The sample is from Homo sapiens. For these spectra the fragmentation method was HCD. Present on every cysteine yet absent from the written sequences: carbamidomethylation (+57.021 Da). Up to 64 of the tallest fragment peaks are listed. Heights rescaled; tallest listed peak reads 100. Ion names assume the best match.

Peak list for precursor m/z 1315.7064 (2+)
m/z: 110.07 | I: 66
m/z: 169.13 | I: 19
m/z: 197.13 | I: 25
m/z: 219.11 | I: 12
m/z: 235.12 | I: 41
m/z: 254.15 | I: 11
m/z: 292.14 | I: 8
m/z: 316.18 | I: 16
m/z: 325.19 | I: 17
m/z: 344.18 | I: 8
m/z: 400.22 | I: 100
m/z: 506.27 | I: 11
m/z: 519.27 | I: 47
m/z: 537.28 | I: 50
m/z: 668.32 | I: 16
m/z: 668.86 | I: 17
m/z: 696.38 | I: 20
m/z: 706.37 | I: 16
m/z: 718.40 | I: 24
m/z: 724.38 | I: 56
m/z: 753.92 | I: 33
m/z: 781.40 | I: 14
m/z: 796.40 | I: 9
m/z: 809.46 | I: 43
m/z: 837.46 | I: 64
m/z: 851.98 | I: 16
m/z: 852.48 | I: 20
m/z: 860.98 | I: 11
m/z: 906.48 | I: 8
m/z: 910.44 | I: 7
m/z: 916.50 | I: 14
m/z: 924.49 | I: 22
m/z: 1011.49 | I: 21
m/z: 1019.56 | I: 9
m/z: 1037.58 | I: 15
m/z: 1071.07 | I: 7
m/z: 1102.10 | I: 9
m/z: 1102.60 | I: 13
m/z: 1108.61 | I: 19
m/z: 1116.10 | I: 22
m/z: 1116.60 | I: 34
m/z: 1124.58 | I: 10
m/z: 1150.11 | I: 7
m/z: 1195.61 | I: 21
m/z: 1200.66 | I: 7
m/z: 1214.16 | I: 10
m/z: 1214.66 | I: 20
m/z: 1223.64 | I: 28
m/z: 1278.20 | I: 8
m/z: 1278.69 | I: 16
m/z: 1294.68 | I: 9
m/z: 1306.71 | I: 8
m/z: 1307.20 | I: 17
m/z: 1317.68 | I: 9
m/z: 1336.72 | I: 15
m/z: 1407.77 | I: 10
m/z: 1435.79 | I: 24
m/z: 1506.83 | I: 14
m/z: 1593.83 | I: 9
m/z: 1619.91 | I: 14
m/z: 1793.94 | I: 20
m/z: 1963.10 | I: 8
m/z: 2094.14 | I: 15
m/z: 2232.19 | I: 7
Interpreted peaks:
  400.22 y5
  537.28 y6 +H
  668.32 y7 +M
  781.40 y8 +L
  910.44 y9 +E
  1011.49 y10 +T
  1124.58 y11 +I
  1195.61 y12 +A
  1294.68 y13 +V
  1407.77 y14 +L
  1593.83 y16 +AD
  1793.94 y18 +SL
  1071.07 y21 2+ +PHI
  1150.11 y23 2+ +TG
  219.11 b2 +AF
  724.38 b7
  837.46 b8 +I
  924.49 b9 +S
  1037.58 b10 +L
  1108.61 b11 +A
  1223.64 b12 +D
  1336.72 b13 +L
  668.86 b13 2+
  1435.79 b14 +V
  718.40 b14 2+
  1506.83 b15 +A
  753.92 b15 2+
  1619.91 b16 +I
  860.98 b17 2+ +T
  1963.10 b19 +EL
  2094.14 b20 +M
  1116.10 b21 2+ +H
  1214.16 b23 2+ +PV
  706.37 b7-H2O
  906.48 b9-H2O
  1019.56 b10-H2O
  851.98 b17-H2O 2+
  916.50 b18-H2O 2+
  696.38 a7
  809.46 a8
  169.13 internal-PV-CO
  197.13 internal-PV
  235.12 internal-PH
  254.15 internal-PVG
  292.14 internal-GPH
  325.19 internal-PVGA
  344.18 internal-ITE
  110.07 H immonium
  852.48 b17-H2O 2+ iso1
  1116.60 b21 2+ iso1
  1214.66 b23 2+ iso1
Best candidate: AFLTGPHISLADLVAITELMHPVGAG (firm, 99%)
Formula: C120H192N30O34S | Explained intensity: 86% | From protein: Glutathione S-transferase theta-1 (GSTT1, P30711) | Taxon: Homo sapiens | Observed mass: 2629.398 Da | Residues whose order the peaks leave open: A1-F2, T4-G5, P6-H7, P22-V23, G24-G26